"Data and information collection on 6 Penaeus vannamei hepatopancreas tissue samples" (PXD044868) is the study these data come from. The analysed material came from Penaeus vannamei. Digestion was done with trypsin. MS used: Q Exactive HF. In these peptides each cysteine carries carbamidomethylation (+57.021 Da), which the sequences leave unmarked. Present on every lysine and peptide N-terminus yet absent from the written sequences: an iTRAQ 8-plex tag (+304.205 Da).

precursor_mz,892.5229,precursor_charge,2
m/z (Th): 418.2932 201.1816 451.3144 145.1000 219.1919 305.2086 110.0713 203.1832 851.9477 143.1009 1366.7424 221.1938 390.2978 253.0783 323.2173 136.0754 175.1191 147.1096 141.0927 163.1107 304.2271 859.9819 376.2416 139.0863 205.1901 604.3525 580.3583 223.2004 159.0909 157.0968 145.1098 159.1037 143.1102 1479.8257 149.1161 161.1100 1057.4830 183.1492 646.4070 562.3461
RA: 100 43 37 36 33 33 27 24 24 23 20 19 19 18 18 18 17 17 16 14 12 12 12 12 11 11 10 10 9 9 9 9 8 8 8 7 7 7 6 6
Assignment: LPLYNEAVEK
Posterior probability: 90%
Elemental formula: C68[13C]14H134N18[15N]2O23; Error: -1.6 ppm; Explained intensity: 28%; Bond coverage: 3 of 9; Source protein: F-box only protein 18 (C7M84_006546, A0A423TEM4); Taxon: Penaeus vannamei; Stretches of unproven order: P2-V8
Peak identities: 136.0754 (Y immonium) | 390.2978 (a1) | 418.2932 (b1) | 451.3144 (y1) | 562.3461 (y2-H2O) | 580.3583 (y2) | 1366.7424 (y9)